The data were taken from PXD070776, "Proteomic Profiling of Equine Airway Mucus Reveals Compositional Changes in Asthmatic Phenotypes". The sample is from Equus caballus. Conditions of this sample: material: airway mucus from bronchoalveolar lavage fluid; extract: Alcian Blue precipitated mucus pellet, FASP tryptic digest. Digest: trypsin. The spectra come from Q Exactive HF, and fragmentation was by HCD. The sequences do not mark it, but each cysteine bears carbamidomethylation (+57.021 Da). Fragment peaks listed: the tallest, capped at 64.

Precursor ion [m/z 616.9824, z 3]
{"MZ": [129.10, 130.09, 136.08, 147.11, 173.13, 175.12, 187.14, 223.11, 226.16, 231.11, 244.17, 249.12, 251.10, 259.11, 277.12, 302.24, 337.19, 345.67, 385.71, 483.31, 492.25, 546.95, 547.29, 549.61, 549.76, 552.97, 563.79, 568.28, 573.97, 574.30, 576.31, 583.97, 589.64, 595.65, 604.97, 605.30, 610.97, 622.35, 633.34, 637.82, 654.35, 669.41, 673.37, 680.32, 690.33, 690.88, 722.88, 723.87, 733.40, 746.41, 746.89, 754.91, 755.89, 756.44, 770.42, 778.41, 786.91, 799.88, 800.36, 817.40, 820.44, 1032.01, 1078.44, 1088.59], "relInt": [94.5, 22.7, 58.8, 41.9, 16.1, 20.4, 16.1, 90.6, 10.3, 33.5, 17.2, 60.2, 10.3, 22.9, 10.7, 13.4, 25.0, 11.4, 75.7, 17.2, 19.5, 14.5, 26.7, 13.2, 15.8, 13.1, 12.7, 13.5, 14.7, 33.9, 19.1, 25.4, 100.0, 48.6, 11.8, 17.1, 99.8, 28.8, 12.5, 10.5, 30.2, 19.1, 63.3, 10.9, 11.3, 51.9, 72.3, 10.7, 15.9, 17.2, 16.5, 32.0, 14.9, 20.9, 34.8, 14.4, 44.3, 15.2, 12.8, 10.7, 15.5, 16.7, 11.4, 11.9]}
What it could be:
#1 EFQHRPSFSSVM[+15.9949]RPK (0.99)
Elemental formula: C81H125N25O23S
Calculated mass: 1847.9101 Da
Share of listed intensity explained: 49%
Cleavages seen: 10 of 14
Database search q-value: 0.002
Organism: Equus caballus
Neutral mass: 1847.925 Da
Peaks accounted for:
129.10: y1-H2O
130.09: y1-NH3
147.11: y1
226.16: y2-H2O
244.17: y2
249.12: a2
259.11: b2-H2O
277.12: b2
483.31: y4-CH4SO
547.29: y4
549.76: b9-H2O++
573.97: y14+++
576.31: y10++
595.65: precursor-CH4SO+++
610.97: precursor-H2O+++
622.35: y11-CH4SO++
654.35: y11++
669.41: y6-CH4SO
680.32: b5-H2O
690.88: y12-CH4SO++
722.88: y12++
733.40: y6
754.91: y13-CH4SO++
756.44: y7-CH4SO
778.41: y13-NH3++
786.91: y13++
820.44: y7